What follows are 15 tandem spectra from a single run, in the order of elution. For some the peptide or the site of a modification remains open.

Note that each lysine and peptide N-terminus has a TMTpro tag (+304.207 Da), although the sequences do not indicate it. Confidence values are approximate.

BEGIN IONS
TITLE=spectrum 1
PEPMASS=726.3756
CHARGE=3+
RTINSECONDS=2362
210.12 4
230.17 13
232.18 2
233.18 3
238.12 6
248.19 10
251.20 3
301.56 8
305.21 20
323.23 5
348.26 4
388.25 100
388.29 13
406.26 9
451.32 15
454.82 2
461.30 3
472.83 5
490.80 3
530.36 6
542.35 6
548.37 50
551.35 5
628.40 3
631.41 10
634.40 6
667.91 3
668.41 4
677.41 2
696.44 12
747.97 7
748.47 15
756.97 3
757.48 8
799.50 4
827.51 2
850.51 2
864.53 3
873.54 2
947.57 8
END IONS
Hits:
1. TPNNPGNPS(+79.97)NPGPPK as its M+1 isotope - 75%
Identified fragments: 451.32 y1; 548.37 y2; 799.50 y5; 406.26 b1; 530.36 y2-H2O; 628.40 y3-NH3; 305.21 intact tag

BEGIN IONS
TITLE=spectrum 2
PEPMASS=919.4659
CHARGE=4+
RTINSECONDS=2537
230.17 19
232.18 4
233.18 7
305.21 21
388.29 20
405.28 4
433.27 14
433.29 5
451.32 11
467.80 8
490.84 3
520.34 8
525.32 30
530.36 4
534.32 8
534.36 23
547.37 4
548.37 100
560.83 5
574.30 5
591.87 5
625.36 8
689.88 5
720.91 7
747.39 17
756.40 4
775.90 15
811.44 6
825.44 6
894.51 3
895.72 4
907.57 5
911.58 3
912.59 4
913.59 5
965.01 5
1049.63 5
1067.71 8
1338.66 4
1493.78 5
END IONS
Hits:
1. MEADGAGEQMRPLLT(+79.97)RGPDEEAVVDLGK as its M+2 isotope - 50%
Identified fragments: 451.32 y1; 467.80 y6++; 689.88 y10++; 305.21 intact tag

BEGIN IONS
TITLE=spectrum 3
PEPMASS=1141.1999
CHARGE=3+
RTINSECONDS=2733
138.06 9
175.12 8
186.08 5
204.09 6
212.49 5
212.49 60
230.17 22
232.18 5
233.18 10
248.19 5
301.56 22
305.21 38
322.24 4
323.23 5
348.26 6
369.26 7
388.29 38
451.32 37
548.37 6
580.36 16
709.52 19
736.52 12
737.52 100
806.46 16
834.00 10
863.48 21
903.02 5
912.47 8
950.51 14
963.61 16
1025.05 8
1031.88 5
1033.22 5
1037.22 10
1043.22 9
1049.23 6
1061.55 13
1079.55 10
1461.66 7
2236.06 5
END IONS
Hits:
1. KPESS(+79.97)KDS(+79.97)S(+79.97)EDESGPEEK - 50%
2. KPES(+79.97)SKDS(+79.97)S(+79.97)EDESGPEEK - 40%
Positional isomers that this scan does not fully resolve.
From protein: ADP-ribose glycohydrolase MACROD2 (Macrod2, Q3UYG8); Position in protein: 276-293
Identified fragments for the first candidate: 451.32 y1; 580.36 y2; 806.46 y4; 863.48 y5; 950.51 y6; 1079.55 y7; 737.52 b1; 369.26 b1++; 963.61 b3; 1061.55 y7-H2O; 834.00 b7-H3PO4++; 709.52 a1; 305.21 intact tag

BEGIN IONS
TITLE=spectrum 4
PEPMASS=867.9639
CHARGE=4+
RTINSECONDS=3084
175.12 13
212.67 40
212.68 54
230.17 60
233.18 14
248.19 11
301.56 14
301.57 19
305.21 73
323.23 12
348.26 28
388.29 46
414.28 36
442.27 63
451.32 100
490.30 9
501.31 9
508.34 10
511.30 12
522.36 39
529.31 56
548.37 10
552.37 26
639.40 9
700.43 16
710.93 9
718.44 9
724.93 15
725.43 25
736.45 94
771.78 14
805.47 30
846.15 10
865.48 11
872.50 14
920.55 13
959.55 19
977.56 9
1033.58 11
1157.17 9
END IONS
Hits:
1. HSPVFSGKPEKHS(+79.97)PGS(+79.97)PSTK as its M+1 isotope - 98%
Mods: phosphorylation on S13 and phosphorylation on S16; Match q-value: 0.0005; From protein: Ankyrin-2 (Ank2, Q8C8R3); Position in protein: 1827-1846
Identified fragments: 451.32 y1; 552.37 y2; 639.40 y3; 736.45 y4; 442.27 b1; 529.31 b2; 725.43 b4; 872.50 b5; 724.93 b8++; 718.44 y4-H2O; 805.47 y5-H3PO4; 959.55 y7-H3PO4; 511.30 b2-H2O; 1157.17 b13-H3PO4++; 414.28 a1; 501.31 a2; 920.55 int PVFSGK; 305.21 intact tag

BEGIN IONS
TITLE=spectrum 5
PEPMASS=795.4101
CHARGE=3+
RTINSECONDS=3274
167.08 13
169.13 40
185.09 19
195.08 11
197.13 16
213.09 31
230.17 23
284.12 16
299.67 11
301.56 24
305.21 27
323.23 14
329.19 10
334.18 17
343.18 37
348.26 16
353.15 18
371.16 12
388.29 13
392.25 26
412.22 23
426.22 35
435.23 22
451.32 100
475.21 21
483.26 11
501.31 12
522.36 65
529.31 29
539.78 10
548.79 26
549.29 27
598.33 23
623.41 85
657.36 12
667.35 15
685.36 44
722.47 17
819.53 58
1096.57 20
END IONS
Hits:
1. SHS(+79.97)SPSLNPDASPVTAK as its M+1 isotope - 85%
2. SHSS(+79.97)PSLNPDASPVTAK as its M+1 isotope - 15%
Positional isomers that this scan does not fully resolve.
Mods: phosphorylation on S3; From protein: PH and SEC7 domain-containing protein 3 (Psd3, Q2PFD7); Position in protein: 998-1014
Identified fragments for the first candidate: 451.32 y1; 522.36 y2; 623.41 y3; 722.47 y4; 819.53 y5; 392.25 b1; 529.31 b2; 598.33 b3-H3PO4; 299.67 b3-H3PO4++; 685.36 b4-H3PO4; 343.18 b4-H3PO4++; 435.23 b6-H3PO4++; 475.21 b6-H2O++; 1096.57 b8-H3PO4; 548.79 b8-H3PO4++; 501.31 a2; 167.08 int SP-H2O; 169.13 int PV-CO; 185.09 int SP; 197.13 int PV; 213.09 int PD; 284.12 int PDA; 371.16 int PDAS; 412.22 int PSLN; 305.21 intact tag; 549.29 b8-H3PO4++ isotope

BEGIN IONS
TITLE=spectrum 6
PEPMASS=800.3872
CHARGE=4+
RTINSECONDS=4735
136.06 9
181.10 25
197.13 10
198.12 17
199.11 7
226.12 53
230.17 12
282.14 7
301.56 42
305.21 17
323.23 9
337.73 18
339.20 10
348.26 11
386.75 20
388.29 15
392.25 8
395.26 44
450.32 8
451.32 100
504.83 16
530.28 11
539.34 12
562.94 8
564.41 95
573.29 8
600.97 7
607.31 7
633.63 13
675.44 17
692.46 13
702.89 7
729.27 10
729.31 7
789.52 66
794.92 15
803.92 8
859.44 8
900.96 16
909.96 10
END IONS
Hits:
1. KRDS(+79.97)ESES(+79.97)DET(+79.97)PTVPQLK - 30%
2. KRDS(+79.97)ES(+79.97)ESDET(+79.97)PTVPQLK - 25%
3. KRDS(+79.97)ES(+79.97)ES(+79.97)DETPTVPQLK - 10%
4. KRDS(+79.97)ESESDET(+79.97)PT(+79.97)VPQLK - 5%
Positional isomers that this scan does not fully resolve.
Identified fragments for the first candidate: 451.32 y1; 564.41 y2; 692.46 y3; 789.52 y4; 395.26 y4++; 504.83 b3++; 675.44 y3-NH3; 386.75 y4-NH3++; 539.34 b4-H3PO4++; 181.10 int PT-H2O; 197.13 int VP; 198.12 int PQ-CO; 199.11 int PT; 226.12 int PQ; 339.20 int PQL; 305.21 intact tag

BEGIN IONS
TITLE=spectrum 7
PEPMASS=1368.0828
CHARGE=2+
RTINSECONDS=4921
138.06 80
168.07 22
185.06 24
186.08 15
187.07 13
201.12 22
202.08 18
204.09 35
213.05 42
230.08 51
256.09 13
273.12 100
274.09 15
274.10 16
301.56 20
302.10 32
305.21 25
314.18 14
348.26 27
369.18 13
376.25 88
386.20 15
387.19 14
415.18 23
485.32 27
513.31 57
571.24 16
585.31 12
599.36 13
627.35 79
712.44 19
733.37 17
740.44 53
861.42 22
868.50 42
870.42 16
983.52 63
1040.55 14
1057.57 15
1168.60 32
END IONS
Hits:
1. AHNLQDGQLS(+79.97)DTGDLGEDIAS(+79.97)N as its M+1 isotope - 85%
2. AHNLQDGQLSDT(+79.97)GDLGEDIAS(+79.97)N as its M+1 isotope - 5%
Positional isomers that this scan does not fully resolve.
Mods: phosphorylation on S10 and phosphorylation on S21; From protein: Kinesin-like protein KIF21A (Kif21a, Q9QXL2); Position in protein: 1651-1672
Identified fragments for the first candidate: 376.25 b1; 513.31 b2; 627.35 b3; 740.44 b4; 868.50 b5; 983.52 b6; 1040.55 b7; 1168.60 b8; 202.08 y2-H3PO4; 273.12 y3-H3PO4; 386.20 y4-H3PO4; 733.37 b11-H3PO4++; 348.26 a1; 485.32 a2; 599.36 a3; 712.44 a4; 187.07 int GE; 256.09 int DTG-H2O; 274.10 int DTG; 302.10 int GED; 387.19 int TGDL; 415.18 int DLGE; 305.21 intact tag

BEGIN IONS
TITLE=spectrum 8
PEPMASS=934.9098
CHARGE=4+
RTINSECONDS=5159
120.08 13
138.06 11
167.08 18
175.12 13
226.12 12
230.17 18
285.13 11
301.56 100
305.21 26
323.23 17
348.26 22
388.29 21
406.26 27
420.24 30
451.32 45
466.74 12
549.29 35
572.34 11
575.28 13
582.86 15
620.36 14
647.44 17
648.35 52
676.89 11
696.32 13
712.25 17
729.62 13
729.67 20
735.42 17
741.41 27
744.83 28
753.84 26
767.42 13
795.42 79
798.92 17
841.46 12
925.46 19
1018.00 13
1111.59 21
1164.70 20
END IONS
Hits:
1. DEVFHTDQDDPS(+79.97)S(+79.97)SDDEGMPYTRPVK as its M+1 isotope - 35%
2. DEVFHTDQDDPS(+79.97)SS(+79.97)DDEGMPYTRPVK as its M+1 isotope - 25%
3. DEVFHTDQDDPSS(+79.97)S(+79.97)DDEGMPYTRPVK as its M+1 isotope - 25%
Positional isomers that this scan does not fully resolve.
From protein: WD repeat-containing protein 44 (Wdr44, Q6NVE8); Position in protein: 461-486
Identified fragments for the first candidate: 451.32 y1; 647.44 y3; 1164.70 y7; 582.86 y7++; 676.89 y9++; 741.41 y10++; 798.92 y11++; 420.24 b1; 549.29 b2; 648.35 b3; 795.42 b4; 466.74 b5++; 696.32 b9++; 753.84 b10++; 744.83 b10-H2O++; 620.36 a3; 767.42 a4; 285.13 int FH; 120.08 imm F; 305.21 intact tag

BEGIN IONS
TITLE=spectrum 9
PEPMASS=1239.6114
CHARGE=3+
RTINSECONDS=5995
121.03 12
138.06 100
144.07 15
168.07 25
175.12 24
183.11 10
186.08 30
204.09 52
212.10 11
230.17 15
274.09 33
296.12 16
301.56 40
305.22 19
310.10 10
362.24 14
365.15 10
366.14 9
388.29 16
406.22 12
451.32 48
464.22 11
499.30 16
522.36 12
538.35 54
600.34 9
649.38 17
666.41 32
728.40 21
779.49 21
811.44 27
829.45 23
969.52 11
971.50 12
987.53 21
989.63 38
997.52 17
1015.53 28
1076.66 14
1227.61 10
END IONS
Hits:
1. GHTQTWPDTSS(+79.97)PEVM(+15.99)QTQVESPLLQSK as its M+1 isotope - 55%
2. GHTQTWPDTS(+79.97)SPEVM(+15.99)QTQVESPLLQSK as its M+1 isotope - 15%
3. GHTQTWPDT(+79.97)SSPEVM(+15.99)QTQVESPLLQSK as its M+1 isotope - 10%
4. GHTQTWPDTSSPEVM(+15.99)QT(+79.97)QVESPLLQSK as its M+1 isotope - 10%
Positional isomers that this scan does not fully resolve.
From protein: Serine/arginine repetitive matrix protein 2 (Srrm2, Q8BTI8); Position in protein: 1028-1054
Identified fragments for the first candidate: 451.32 y1; 538.35 y2; 666.41 y3; 779.49 y4; 989.63 y6; 1076.66 y7; 362.24 b1; 499.30 b2; 600.34 b3; 728.40 b4; 829.45 b5; 1015.53 b6; 1227.61 b8; 649.38 y3-NH3; 811.44 b5-H2O; 406.22 b5-H2O++; 997.52 b6-H2O; 987.53 a6; 305.22 intact tag

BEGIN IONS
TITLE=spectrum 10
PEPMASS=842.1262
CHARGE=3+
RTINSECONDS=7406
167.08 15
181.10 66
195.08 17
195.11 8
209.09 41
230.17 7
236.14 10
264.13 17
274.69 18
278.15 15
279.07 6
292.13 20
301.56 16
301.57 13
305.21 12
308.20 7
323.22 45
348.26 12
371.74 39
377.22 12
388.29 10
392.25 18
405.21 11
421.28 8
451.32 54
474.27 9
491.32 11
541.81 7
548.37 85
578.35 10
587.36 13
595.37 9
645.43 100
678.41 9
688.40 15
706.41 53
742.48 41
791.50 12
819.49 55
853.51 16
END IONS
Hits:
1. SVSQLPS(+79.97)PPLLPT(+79.97)PPPK as its M+1 isotope - 99%
Mods: phosphorylation on S7 and phosphorylation on T13; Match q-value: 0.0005; From protein: Phosphatase and actin regulator 3 (Phactr3, Q8BYK5); Position in protein: 223-239
Identified fragments: 451.32 y1; 548.37 y2; 274.69 y2++; 645.43 y3; 323.22 y3++; 742.48 y4; 371.74 y4++; 392.25 b1; 491.32 b2; 578.35 b3; 706.41 b4; 819.49 b5; 688.40 b4-H2O; 678.41 a4; 791.50 a5; 195.11 int PP; 279.07 int PT(+79.97); 308.20 int PPL; 421.28 int PPLL; 305.21 intact tag

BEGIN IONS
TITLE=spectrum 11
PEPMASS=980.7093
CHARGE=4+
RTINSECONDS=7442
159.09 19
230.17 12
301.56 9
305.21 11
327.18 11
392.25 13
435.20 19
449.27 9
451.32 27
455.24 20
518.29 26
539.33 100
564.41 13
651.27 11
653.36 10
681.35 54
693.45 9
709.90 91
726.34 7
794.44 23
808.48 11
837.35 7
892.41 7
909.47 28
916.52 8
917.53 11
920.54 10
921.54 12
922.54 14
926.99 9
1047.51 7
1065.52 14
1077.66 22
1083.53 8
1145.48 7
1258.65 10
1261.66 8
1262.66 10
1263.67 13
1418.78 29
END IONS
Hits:
1. SGS(+79.97)YLNSSINSAWSEHS(+79.97)LDPEDIRDELK as its M+2 isotope - 65%
2. SGS(+79.97)YLNS(+79.97)SINSAWSEHSLDPEDIRDELK as its M+2 isotope - 5%
3. SGS(+79.97)YLNSSINSAWS(+79.97)EHSLDPEDIRDELK as its M+2 isotope - 5%
4. SGS(+79.97)YLNSSINS(+79.97)AWSEHSLDPEDIRDELK as its M+2 isotope - 5%
Positional isomers that this scan does not fully resolve.
From protein: Metabotropic glycine receptor (Gpr158, Q8C419); Position in protein: 692-719
Identified fragments for the first candidate: 451.32 y1; 564.41 y2; 693.45 y3; 808.48 y4; 1077.66 y6; 539.33 y6++; 1418.78 y9; 709.90 y9++; 392.25 b1; 449.27 b2; 892.41 b5; 926.99 y13-H3PO4++; 518.29 b3-H3PO4; 681.35 b4-H3PO4; 794.44 b5-H3PO4; 726.34 int PEDIRD; 159.09 imm W; 305.21 intact tag

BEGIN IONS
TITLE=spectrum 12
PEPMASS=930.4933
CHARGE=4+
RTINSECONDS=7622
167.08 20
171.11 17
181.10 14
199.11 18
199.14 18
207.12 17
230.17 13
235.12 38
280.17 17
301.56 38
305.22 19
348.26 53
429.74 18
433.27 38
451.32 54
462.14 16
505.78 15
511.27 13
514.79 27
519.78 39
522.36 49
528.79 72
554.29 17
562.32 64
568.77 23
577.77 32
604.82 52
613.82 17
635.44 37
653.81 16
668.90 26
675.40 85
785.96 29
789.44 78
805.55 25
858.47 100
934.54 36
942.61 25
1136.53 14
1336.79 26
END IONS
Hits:
1. QEINS(+79.97)PTS(+79.97)TVVVIPSIPHPSLN(+0.98)HGLLAK as its M+1 isotope - 60%
2. QEINS(+79.97)PTST(+79.97)VVVIPSIPHPSLNHGLLAK as its M+2 isotope - 15%
3. QEINS(+79.97)PTS(+79.97)TVVVIPSIPHPSLNHGLLAK as its M+2 isotope - 5%
Identified fragments for the first candidate: 451.32 y1; 522.36 y2; 635.44 y3; 805.55 y5; 942.61 y6; 433.27 b1; 562.32 b2; 675.40 b3; 789.44 b4; 1336.79 y10-H2O; 668.90 y10-H2O++; 785.96 y12-H2O++; 934.54 y15-H2O++; 858.47 b5-H3PO4; 1136.53 b7-H2O; 171.11 int GL; 181.10 int PT-H2O; 199.11 int PT; 199.14 int VV; 207.12 int PH-CO; 235.12 int PH; 305.22 intact tag

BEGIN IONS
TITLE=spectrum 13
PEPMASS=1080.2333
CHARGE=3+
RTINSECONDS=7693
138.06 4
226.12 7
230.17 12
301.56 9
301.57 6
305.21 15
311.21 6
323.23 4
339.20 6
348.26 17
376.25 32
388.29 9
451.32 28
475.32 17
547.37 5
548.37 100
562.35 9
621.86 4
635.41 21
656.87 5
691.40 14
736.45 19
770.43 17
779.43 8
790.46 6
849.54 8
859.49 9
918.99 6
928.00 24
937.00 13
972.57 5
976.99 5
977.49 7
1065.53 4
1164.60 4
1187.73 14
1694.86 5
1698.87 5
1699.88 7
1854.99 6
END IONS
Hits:
1. AVSEVS(+79.97)INRSLDS(+79.97)LDPAGLLTSPK as its M+1 isotope - 90%
Mods: phosphorylation on S6 and phosphorylation on S13; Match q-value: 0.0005; From protein: Disks large-associated protein 1 (Dlgap1, Q9D415); Position in protein: 416-439
Identified fragments: 451.32 y1; 548.37 y2; 635.41 y3; 736.45 y4; 849.54 y5; 1187.73 y9; 376.25 b1; 475.32 b2; 562.35 b3; 691.40 b4; 790.46 b5; 859.49 b6-H3PO4; 972.57 b7-H3PO4; 621.86 b9-H3PO4++; 779.43 b12-H3PO4++; 976.99 b15-H3PO4++; 348.26 a1; 226.12 int PAG; 339.20 int PAGL; 305.21 intact tag; 977.49 b15-H3PO4++ isotope

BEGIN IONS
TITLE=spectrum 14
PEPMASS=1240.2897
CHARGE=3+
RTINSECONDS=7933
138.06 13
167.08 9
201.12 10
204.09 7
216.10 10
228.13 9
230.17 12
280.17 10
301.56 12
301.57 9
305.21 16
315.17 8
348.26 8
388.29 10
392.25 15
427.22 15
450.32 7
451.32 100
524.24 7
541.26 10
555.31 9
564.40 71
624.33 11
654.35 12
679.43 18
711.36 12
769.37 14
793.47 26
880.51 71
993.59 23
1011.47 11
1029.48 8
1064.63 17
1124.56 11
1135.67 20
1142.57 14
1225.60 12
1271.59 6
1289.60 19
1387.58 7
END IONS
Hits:
1. SYS(+79.97)SSSGSLM(+15.99)PSLENLDLSQVAAISNDLK as its M+1 isotope - 35%
2. SYSS(+79.97)SSGSLM(+15.99)PSLENLDLSQVAAISNDLK as its M+1 isotope - 20%
3. SYSSSS(+79.97)GSLM(+15.99)PSLENLDLSQVAAISNDLK as its M+1 isotope - 15%
4. SYSSS(+79.97)SGSLM(+15.99)PSLENLDLSQVAAISNDLK as its M+1 isotope - 15%
Positional isomers that this scan does not fully resolve.
From protein: Neurofilament light polypeptide (Nefl, P08551); Position in protein: 56-84
Identified fragments for the first candidate: 451.32 y1; 564.40 y2; 679.43 y3; 793.47 y4; 880.51 y5; 993.59 y6; 1064.63 y7; 1135.67 y8; 392.25 b1; 555.31 b2; 1387.58 b10; 624.33 b3-H3PO4; 711.36 b4-H3PO4; 1029.48 b8-H3PO4; 1142.57 b9-H3PO4; 1289.60 b10-H3PO4; 201.12 int SL; 216.10 int SQ; 228.13 int NL; 315.17 int SQV; 427.22 int PSLE; 541.26 int PSLEN; 654.35 int PSLENL; 305.21 intact tag

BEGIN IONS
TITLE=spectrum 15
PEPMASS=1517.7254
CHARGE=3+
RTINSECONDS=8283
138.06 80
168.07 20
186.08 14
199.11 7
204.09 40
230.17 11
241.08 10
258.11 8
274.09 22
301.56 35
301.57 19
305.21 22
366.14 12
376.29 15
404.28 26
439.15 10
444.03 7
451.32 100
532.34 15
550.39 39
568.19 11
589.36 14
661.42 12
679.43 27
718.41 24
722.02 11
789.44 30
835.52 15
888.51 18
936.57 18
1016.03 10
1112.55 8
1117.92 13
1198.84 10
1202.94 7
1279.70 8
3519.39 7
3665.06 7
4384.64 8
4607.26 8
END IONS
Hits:
1. VQGEAVSNIQENTQT(+79.97)PTVQEESEEEEVDETGVEVK as its M+2 isotope - 35%
2. VQGEAVS(+79.97)NIQENTQTPTVQEESEEEEVDETGVEVK as its M+2 isotope - 25%
3. VQGEAVSNIQENTQTPTVQEES(+79.97)EEEEVDETGVEVK as its M+2 isotope - 10%
4. VQGEAVSNIQENT(+79.97)QTPTVQEESEEEEVDETGVEVK as its M+2 isotope - 10%
Positional isomers that this scan does not fully resolve.
Identified fragments for the first candidate: 451.32 y1; 550.39 y2; 679.43 y3; 835.52 y5; 936.57 y6; 1279.70 y9; 404.28 b1; 532.34 b2; 589.36 b3; 718.41 b4; 789.44 b5; 888.51 b6; 661.42 y3-H2O; 376.29 a1; 199.11 int PT; 258.11 int QE; 305.21 intact tag

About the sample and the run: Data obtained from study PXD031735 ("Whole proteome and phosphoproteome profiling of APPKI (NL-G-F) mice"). Sampled organism(s): Mus musculus. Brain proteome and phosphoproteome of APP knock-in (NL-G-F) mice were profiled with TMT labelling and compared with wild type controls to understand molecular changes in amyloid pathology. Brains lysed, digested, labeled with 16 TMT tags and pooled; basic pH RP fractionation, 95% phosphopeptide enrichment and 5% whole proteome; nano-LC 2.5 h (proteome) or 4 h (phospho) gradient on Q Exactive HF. The sample: material: brain. Enzyme used for proteolysis: trypsin. Note that the data were acquired on Q Exactive HF with HCD fragmentation.